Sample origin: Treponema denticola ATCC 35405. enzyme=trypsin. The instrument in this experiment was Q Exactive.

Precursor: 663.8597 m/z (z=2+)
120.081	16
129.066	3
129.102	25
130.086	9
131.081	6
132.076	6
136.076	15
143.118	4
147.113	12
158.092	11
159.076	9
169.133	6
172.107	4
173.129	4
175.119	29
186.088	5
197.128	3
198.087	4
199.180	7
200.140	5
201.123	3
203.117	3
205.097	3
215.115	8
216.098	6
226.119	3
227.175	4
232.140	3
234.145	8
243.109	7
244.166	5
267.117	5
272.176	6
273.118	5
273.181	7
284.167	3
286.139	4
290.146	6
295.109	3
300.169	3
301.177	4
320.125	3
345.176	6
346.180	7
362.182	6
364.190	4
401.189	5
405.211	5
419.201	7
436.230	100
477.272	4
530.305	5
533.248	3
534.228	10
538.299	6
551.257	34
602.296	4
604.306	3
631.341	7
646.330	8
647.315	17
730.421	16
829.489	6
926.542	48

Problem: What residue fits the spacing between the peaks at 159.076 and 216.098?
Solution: The gap amounts to 57.022; the matching residue is glycine (G) at residue mass 57.021.

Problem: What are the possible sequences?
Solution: SAGGQPVSIQNIR
Match probability: 0.99

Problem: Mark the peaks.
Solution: [(131.081, "a2"), (158.092, "y1-NH3"), (159.076, "b2"), (175.119, "y1"), (186.088, "int. AGG"), (198.087, "b3-H2O"), (216.098, "b3"), (243.109, "int. GGQ"), (273.118, "b4"), (530.305, "y4"), (730.421, "y6"), (829.489, "y7"), (926.542, "y8")]

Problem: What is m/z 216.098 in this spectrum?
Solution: Identity of m/z 216.098: b3 - the first 3 residues (SAG), charge 1+.

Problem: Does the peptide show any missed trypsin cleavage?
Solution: Zero.

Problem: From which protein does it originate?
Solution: Tryptophanase (tnaA, Q73R41), residues 187 to 199.